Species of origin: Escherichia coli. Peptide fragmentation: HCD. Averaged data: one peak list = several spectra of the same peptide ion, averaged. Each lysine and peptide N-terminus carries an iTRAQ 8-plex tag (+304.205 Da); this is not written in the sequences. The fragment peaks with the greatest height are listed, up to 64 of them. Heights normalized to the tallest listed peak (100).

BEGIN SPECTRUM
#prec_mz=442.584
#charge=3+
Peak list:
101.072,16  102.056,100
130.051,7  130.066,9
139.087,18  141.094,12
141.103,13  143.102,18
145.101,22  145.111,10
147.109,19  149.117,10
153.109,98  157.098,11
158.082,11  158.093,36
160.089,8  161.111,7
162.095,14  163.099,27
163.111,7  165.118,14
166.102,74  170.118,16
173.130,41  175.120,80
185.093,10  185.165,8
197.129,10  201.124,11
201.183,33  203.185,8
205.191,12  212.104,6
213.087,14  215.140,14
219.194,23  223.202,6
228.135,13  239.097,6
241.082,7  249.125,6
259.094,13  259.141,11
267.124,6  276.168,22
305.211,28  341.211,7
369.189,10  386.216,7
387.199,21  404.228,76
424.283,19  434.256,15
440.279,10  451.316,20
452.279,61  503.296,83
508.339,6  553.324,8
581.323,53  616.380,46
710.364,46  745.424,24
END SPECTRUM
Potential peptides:
- FEELVQTR [very strong]
Modified residues: only the fixed ones; Formula: C52[13C]7H96N15[15N]O18; Calculated monoisotopic mass: 1324.7294 Da; Share of listed intensity explained: 50%; Protein match: Chaperone protein DnaK (dnaK, P0A6Y8); Organism: Escherichia coli
What each peak is:
Imm-Q	101.072
Imm-E	102.056
y1-NH3	158.093
y1	175.120
internal VQ	228.135
internal EE-H2O	241.082
internal EE	259.094
y2-NH3	259.141
y2	276.168
intact tag	305.211
y3-H2O	386.216
y3-NH3	387.199
y3	404.228
b1	452.279
y4	503.296
b2	581.323
y5	616.380
b3	710.364
y6	745.424